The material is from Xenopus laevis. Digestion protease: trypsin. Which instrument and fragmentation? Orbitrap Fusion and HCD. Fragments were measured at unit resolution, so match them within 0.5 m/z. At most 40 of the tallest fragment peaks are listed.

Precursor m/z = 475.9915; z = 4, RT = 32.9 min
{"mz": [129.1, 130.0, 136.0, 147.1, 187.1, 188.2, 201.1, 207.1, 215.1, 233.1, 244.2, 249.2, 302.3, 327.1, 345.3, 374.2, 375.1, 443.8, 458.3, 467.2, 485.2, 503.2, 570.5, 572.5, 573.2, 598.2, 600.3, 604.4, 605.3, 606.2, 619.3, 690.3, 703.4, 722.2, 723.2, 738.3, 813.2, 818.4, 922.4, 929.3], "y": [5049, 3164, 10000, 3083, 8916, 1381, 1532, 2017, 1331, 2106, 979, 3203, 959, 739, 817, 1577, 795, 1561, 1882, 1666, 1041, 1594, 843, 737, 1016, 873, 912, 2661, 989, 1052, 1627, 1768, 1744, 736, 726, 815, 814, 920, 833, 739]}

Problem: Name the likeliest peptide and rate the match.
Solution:
- YLAEKYEWDVTEARK (99%)

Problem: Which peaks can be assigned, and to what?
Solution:
m/z 129.1: y1-H2O
m/z 136.0: imm. Y
m/z 147.1: y1
m/z 249.2: a2
m/z 374.2: y3
m/z 485.2: y4-H2O
m/z 503.2: y4
m/z 604.4: y5
m/z 703.4: y6
m/z 813.2: y13²⁺
m/z 818.4: y7

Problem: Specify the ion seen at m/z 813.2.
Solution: mz=813.2; ion=y13²⁺; description=the last 13 residues (AEKYEWDVTEARK), charge 2+